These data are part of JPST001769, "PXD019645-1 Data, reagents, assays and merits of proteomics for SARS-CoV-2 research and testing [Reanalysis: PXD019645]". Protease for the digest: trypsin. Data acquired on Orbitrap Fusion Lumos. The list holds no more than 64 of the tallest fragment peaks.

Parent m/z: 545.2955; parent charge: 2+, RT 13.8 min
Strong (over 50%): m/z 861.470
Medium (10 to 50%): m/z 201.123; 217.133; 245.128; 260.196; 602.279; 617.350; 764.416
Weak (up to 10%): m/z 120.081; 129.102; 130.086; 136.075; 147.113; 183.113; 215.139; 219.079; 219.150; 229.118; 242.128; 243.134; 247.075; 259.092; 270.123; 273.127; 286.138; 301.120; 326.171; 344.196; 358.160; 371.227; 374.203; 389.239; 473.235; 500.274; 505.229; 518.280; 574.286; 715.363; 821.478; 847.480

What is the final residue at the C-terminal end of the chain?
The residue is lysine (K).

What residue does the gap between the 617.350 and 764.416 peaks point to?
Gap: 147.066 | Match: phenylalanine (F) | Residue mass: 147.068

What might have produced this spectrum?
- DLPFVEEIK 99%

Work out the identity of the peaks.
| m/z | ion |
|---|---|
| 147.113 | y1 |
| 260.196 | y2 |
| 389.239 | y3 |
| 518.280 | y4 |
| 617.350 | y5 |
| 764.416 | y6 |
| 861.470 | y7 |
| 229.118 | b2 |
| 326.171 | b3 |
| 473.235 | b4 |
| 129.102 | y1-H2O |
| 130.086 | y1-NH3 |
| 371.227 | y3-H2O |
| 500.274 | y4-H2O |
| 374.203 | y6-NH3²⁺ |
| 201.123 | a2 |
| 215.139 | internal EI-CO |
| 217.133 | internal PF-CO |
| 243.134 | internal EI |
| 245.128 | internal PF |
| 259.092 | internal EE |
| 344.196 | internal PFV |
| 358.160 | internal VEE |
| 505.229 | internal FVEE |
| 602.279 | internal PFVEE |
| 715.363 | internal PFVEEI |
| 120.081 | Imm-F |

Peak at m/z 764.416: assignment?
Assignment for m/z 764.416: y6, i.e. the last 6 residues (FVEEIK), charge 1+.

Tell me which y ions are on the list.
y1, y2, y3, y4, y5, y6 and y7.

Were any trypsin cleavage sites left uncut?
No missed cleavages.